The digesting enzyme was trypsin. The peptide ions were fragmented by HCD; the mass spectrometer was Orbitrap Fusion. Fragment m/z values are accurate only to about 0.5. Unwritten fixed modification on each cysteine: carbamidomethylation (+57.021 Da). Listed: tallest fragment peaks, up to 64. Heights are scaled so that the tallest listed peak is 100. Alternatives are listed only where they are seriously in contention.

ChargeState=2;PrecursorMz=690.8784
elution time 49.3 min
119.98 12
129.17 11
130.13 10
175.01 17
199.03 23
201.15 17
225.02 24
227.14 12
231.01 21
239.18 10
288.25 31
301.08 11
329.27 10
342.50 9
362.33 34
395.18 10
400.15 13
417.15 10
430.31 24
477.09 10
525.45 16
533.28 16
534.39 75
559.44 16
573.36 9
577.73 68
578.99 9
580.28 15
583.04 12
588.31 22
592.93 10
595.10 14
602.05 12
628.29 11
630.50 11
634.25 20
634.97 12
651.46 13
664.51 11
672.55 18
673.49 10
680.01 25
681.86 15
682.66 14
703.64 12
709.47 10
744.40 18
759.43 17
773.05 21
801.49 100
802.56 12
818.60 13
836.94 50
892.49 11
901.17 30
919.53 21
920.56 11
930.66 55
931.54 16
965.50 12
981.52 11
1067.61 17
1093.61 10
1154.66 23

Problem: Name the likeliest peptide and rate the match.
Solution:
* LLSHEELEAALR	high, 99%

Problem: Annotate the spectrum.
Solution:
y2	288.25
y4	430.31
y5	559.44
y6	672.55
y7	801.49
y8	930.66
y9	1067.61
y9 2+	534.39
y10	1154.66
y10 2+	577.73
b2	227.14
b5	580.28
b6	709.47
b10	1093.61
parent-H2O 2+	681.86
y6 13C	673.49
y7 13C	802.56
y8 13C	931.54

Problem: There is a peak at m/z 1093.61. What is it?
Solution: The peak at m/z 1093.61 comes from b10, that is, the first 10 residues (LLSHEELEAA), charge 1+.

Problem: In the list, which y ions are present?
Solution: y2, y4, y5, y6, y7, y8, y9 and y10.